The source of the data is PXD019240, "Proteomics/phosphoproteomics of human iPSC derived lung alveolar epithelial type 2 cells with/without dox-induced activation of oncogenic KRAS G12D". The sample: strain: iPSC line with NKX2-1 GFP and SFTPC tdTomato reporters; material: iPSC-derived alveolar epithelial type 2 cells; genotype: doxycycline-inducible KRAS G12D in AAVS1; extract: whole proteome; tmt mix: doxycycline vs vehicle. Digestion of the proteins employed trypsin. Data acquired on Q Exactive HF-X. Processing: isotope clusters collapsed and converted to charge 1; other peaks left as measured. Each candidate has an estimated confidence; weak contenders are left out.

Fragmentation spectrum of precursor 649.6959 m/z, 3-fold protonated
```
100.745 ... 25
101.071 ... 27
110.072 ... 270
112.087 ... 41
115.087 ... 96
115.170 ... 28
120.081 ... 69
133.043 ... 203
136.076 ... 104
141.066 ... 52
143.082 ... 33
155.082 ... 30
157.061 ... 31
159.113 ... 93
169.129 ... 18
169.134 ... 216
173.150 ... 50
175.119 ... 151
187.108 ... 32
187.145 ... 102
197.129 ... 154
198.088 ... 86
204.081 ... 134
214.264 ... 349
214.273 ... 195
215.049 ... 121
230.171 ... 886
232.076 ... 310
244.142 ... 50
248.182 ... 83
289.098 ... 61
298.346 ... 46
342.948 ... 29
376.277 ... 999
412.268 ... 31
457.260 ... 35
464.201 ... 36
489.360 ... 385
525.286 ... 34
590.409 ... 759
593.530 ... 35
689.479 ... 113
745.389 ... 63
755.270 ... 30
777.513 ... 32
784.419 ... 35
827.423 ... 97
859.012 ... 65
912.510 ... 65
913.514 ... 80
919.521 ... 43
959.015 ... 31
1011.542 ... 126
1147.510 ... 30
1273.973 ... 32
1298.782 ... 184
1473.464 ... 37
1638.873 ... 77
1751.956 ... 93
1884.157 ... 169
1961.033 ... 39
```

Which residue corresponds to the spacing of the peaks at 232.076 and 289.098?
Subtraction gives 57.022, which matches the residue mass of glycine (G) (57.021).

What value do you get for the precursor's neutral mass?
With 1.00728 as the proton mass, (m/z − 1.00728) × 3 = 1946.066 Da.

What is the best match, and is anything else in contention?
1. AC(+57.02)GVSRPVIAC(+57.02)SVTIK(+229.16), 99%

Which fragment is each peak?
376.277 (y1) | 489.360 (y2) | 590.409 (y3) | 689.479 (y4) | 232.076 (b2) | 289.098 (b3) | 827.423 (b8) | 1011.542 (b10) | 919.521 (y6-NH3) | 1298.782 (y10-H2O) | 204.081 (a2) | 159.113 (int. VS-CO) | 169.134 (int. PV-CO) | 187.108 (int. VS) | 197.129 (int. PV) | 244.142 (int. SR) | 112.087 (Imm-R-NH3) | 133.043 (Imm-C(cam)) | 230.171 (intact tag)

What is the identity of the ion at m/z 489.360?
What appears at m/z 489.360 is y2, namely the last 2 residues (IK), charge 1+.

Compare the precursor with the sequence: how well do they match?
Referenced to the computed m/z of 649.6954, the error is +0.7 ppm.